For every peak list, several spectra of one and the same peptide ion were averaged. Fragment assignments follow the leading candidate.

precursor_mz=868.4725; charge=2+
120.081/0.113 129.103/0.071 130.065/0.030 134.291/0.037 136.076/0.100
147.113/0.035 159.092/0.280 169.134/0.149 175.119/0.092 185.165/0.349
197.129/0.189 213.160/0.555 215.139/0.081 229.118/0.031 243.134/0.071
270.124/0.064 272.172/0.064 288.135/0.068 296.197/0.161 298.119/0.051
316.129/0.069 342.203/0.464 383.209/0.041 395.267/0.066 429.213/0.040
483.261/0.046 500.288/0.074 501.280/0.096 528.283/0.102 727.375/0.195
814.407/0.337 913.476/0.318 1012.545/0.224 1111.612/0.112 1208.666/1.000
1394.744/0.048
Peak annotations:
175.119 y1
272.172 y2
501.280 y5
727.375 y7
814.407 y8
913.476 y9
1012.545 y10
1111.612 y11
1208.666 y12
1394.744 y13
213.160 b2
342.203 b3
528.283 b4
185.165 a2
500.288 a4
169.134 internal-PV-CO
197.129 internal-PV
215.139 internal-LE-CO
243.134 internal-LE
288.135 internal-EW-CO
296.197 internal-PVV
298.119 internal-EW-H2O
316.129 internal-EW
383.209 internal-WPV
395.267 internal-PVVV
429.213 internal-LEW
159.092 immonium W
Top candidate: VLEWPVVVSPEGTAPR 99%
Chemical formula: C80H126N20O23
Cleavages seen: 11 of 15
Protein's organism: Escherichia coli

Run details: The sample was obtained from Escherichia coli. Fragmentation type: HCD.